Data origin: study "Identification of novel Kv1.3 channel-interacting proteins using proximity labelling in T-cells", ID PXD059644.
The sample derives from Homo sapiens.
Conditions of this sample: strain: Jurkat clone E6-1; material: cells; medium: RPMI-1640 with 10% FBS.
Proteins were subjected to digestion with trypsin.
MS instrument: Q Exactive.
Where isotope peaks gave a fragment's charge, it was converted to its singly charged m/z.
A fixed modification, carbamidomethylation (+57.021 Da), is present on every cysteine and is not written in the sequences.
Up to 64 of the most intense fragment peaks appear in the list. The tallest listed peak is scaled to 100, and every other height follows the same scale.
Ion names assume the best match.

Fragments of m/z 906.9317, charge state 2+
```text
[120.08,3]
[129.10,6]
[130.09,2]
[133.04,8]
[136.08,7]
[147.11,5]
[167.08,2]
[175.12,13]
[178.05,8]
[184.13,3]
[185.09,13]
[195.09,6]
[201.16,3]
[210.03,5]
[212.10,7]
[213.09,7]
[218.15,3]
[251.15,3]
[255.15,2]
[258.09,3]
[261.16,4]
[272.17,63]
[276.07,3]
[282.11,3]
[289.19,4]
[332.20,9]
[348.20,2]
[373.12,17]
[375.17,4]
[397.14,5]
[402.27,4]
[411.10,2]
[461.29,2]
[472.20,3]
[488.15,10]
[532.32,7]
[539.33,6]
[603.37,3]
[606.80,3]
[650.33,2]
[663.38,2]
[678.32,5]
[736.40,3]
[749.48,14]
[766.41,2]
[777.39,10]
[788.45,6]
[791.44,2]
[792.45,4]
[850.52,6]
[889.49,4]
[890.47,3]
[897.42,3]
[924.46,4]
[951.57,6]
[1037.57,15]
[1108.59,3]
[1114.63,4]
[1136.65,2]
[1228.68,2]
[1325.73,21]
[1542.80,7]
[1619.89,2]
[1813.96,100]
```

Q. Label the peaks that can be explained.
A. 129.10 -> y1-H2O, 130.09 -> y1-NH3, 133.04 -> imm. C(cam), 136.08 -> imm. Y, 147.11 -> y1, 185.09 -> a2, 213.09 -> b2, 218.15 -> y2, 289.19 -> y3, 348.20 -> internal PLH, 373.12 -> b3, 375.17 -> internal PNY, 402.27 -> y4, 461.29 -> internal PLHL, 488.15 -> b4, 539.33 -> y5, 603.37 -> internal PLHLAA, 850.52 -> y8, 951.57 -> y9, 1114.63 -> y10, 1228.68 -> y11, 1325.73 -> y12

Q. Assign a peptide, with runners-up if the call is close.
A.
1. DPCDPNYTTPLHLAAK | 0.99

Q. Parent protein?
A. Caskin-2 (CASKIN2, Q8WXE0), residues 183 to 198.

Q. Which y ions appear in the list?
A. y1, y2, y3, y4, y5, y8, y9, y10, y11 and y12.

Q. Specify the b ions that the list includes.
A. b2, b3 and b4.

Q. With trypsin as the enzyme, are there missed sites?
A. There are none.